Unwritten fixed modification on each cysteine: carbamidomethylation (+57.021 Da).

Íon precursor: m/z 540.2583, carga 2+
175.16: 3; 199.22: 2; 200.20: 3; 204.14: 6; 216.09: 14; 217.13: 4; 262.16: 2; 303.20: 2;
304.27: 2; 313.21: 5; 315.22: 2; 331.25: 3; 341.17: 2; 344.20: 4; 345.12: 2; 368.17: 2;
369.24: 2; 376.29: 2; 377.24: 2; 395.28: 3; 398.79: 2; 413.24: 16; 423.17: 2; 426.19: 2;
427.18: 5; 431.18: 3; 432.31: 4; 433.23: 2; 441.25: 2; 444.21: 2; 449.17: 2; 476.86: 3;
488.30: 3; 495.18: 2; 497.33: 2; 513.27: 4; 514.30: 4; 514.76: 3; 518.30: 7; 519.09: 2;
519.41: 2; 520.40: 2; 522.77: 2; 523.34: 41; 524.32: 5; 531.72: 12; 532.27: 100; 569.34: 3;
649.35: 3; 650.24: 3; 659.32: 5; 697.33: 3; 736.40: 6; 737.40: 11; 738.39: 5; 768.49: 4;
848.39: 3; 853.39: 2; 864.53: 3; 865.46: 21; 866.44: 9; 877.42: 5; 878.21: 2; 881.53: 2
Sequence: SQQSMSQVGK
Conf.: confident, 99%
Also possible: none close
Modifications: none
Chemical formula: C42H74N14O17S
Theoretical neutral mass: 1078.5077 Da
Precursor mass error: -5.2 ppm
Backbone bonds with an ion: 5 of 9
Source protein: pyruvate carboxylase (AB1Y20_022075, A0AB34JG84)
Neutral mass: 1078.502 Da
What each peak is:
204.14,y2 +GK
303.20,y3 +V
518.30,y5 +SQ
736.40,y7 +SM
864.53,y8 +Q
216.09,b2 +SQ
344.20,b3 +Q
848.39,a8
413.24,b4-H2O or y4-H2O

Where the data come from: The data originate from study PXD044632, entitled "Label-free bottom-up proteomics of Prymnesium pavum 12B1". In terms of species, the sample is from Prymnesium parvum. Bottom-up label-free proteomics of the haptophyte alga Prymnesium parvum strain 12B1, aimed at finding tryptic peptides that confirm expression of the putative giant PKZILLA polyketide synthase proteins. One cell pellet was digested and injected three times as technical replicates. Conditions of this sample: strain: 12B1; material: lyophilized cell pellet; extract: tryptic peptides (urea/SDS lysate). Proteolytic enzyme: trypsin. Acquired on Orbitrap Fusion with CID. The fragment scans are low resolution (about ±0.5 m/z).